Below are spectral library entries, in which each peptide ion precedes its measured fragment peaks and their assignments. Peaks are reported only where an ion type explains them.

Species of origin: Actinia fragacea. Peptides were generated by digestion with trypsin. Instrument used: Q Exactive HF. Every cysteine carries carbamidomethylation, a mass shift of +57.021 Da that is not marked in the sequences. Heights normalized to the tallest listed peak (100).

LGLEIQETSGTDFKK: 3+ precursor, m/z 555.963
101.071=9 immonium Q;102.055=11 immonium E;120.081=100 immonium F;
129.102=27 y1-H2O;130.086=7 y1-NH3;143.118=14 a2;
147.112=11 y1;171.112=19 b2;275.207=5 y2;
300.154=12 internal-GLE;413.238=9 b4;422.275=6 y3;
562.265=6 y10-NH3++;695.369=7 y6;782.402=12 y7;
883.446=12 y8;994.472=4 y9-H2O;1012.489=11 y9;
1123.524=5 y10-NH3;1140.549=7 y10
Assignment confidence: near certain, 99%

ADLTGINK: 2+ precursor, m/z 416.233
129.102=50 y1-H2O;130.086=19 y1-NH3;147.112=33 y1;
159.076=45 a2;187.071=44 b2;244.129=20 y2-NH3;
261.155=68 y2;272.159=14 a3;374.239=8 y3;
386.203=10 internal-TGIN;387.186=9 internal-DLTG;431.260=64 y4;
532.307=100 y5;645.391=53 y6;760.417=24 y7
Assignment confidence: near certain, 99%

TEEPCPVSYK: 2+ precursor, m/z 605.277
102.055=9 immonium E;129.102=11 y1-H2O;130.086=8 y1-NH3;
133.043=9 immonium C(cam);136.075=7 immonium Y;147.112=19 y1;
169.133=5 internal-PV-CO;197.128=4 internal-PV;203.102=93 a2;
213.086=7 b2-H2O;230.095=11 internal-PC-CO;231.097=100 b2;
258.090=31 internal-PC;266.149=2 internal-PVS-H2O;284.159=7 internal-PVS;
310.175=8 y2;342.129=4 b3-H2O;355.142=2 internal-PCP;
357.159=5 internal-CPV;360.140=7 b3;397.207=27 y3;
425.708=22 y7++;444.190=3 internal-CPVS;447.223=3 internal-PVSY;
454.209=12 internal-PCPV;496.275=3 y4;541.242=6 internal-PCPVS;
575.318=4 y5-H2O;593.327=75 y5;736.332=3 y6-NH3;
753.357=17 y6;850.410=73 y7;961.441=18 y8-H2O;
979.453=16 y8
Assignment confidence: near certain, 99%